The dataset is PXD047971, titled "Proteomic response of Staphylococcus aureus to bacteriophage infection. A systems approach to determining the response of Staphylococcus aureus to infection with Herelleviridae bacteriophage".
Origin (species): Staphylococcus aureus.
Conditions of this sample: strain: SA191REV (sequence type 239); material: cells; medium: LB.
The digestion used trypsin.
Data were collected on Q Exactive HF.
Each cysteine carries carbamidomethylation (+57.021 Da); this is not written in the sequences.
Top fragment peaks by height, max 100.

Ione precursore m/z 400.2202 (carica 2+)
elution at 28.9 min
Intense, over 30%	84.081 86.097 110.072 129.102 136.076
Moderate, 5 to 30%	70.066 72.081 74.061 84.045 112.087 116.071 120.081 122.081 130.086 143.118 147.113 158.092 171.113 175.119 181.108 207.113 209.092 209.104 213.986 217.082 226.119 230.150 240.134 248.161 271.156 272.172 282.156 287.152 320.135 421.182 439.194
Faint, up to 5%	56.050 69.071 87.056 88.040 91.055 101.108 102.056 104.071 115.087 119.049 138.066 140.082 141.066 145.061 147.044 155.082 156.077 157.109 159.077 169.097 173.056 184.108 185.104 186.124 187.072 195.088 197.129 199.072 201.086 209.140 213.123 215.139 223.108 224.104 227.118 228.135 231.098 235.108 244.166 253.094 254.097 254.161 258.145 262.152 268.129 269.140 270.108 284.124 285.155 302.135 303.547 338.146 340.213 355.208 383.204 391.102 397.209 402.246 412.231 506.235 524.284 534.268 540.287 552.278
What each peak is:
m/z 86.097: L/I immonium
m/z 110.072: H immonium
m/z 129.102: y1-H2O
m/z 84.081: K-NH3 immonium
m/z 209.104: b2
m/z 147.113: y1
m/z 130.086: y1-NH3
m/z 74.061: T immonium
m/z 181.108: a2
m/z 248.161: y2
m/z 439.194: b4
m/z 421.182: b4-H2O
m/z 84.045: E-H2O immonium
m/z 320.135: b3-H2O
m/z 230.150: y2-H2O
m/z 338.146: b3
m/z 102.056: E immonium
m/z 302.135: internal AET
m/z 552.278: b5
m/z 101.108: K immonium
m/z 534.268: b5-H2O
m/z 284.124: internal AET-H2O
m/z 524.284: a5
Proposed peptides: {"HAETLTK": "firm, 99%"}
Modifications: none
Molecular formula: C34H58N10O12
Matched intensity: 51%
Cleavages seen: 5 of 6
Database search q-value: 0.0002
Measured neutral mass: 798.426 Da